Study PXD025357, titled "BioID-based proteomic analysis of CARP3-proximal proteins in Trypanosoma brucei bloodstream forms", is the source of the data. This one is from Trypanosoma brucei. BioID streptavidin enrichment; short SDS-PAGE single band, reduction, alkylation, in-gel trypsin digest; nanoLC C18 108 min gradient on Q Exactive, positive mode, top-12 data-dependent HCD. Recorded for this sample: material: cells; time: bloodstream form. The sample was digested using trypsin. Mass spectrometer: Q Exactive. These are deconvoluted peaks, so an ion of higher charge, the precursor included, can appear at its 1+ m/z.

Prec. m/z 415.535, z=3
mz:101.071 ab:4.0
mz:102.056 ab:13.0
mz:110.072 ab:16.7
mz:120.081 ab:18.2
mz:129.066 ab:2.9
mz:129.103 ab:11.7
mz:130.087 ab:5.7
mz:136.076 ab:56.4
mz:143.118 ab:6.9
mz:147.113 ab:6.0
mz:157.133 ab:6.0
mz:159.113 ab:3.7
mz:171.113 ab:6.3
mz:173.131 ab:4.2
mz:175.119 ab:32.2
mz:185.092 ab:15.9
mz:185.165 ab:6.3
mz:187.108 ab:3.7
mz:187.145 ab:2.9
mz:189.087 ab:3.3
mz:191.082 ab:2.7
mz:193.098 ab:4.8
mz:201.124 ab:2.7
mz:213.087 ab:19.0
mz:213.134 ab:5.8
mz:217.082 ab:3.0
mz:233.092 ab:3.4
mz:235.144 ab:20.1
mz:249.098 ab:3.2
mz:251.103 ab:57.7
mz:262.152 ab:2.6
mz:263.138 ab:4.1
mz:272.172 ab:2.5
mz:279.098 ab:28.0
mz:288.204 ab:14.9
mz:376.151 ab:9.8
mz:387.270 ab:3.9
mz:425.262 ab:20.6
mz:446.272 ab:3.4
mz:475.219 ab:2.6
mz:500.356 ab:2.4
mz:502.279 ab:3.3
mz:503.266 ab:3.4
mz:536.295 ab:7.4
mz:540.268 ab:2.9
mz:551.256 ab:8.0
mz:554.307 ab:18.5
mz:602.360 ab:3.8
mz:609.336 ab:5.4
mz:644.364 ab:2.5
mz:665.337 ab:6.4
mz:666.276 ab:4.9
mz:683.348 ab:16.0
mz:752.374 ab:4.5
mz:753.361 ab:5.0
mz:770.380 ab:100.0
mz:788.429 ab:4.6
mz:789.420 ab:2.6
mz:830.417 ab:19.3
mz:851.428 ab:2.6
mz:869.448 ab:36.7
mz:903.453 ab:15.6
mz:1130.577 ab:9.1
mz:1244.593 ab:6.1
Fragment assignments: 175.119 = y1 +R | 288.204 = y2 +L | 425.262 = y3 +H | 213.134 = y3(2+) | 554.307 = y4 +E | 683.348 = y5 +E | 770.380 = y6 +S | 869.448 = y7 +V | 213.087 = b2 +PD | 376.151 = b3 +Y | 475.219 = b4 +V | 536.295 = y4-H2O | 665.337 = y5-H2O | 752.374 = y6-H2O | 753.361 = y6-NH3 | 185.092 = a2 | 1244.593 = precursor | 159.113 = internal VS-CO | 187.108 = internal VS | 189.087 = internal SE-CO | 217.082 = internal SE | 235.144 = internal YV-CO | 251.103 = internal DY-CO | 263.138 = internal YV | 279.098 = internal DY | 102.056 = E immonium | 110.072 = H immonium | 136.076 = Y immonium
Likeliest peptide: PDYVSEEHLR
Est. probability: 0.99
PTMs: none; Calculated mass: 1243.5833 Da; Explained intensity: 73%; Backbone bonds with an ion: 8 of 9; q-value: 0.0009; Species: Trypanosoma brucei; Neutral mass: 1243.583 Da; Specificity: one end was not made by the enzyme; Residues the ladder does not order: P1-D2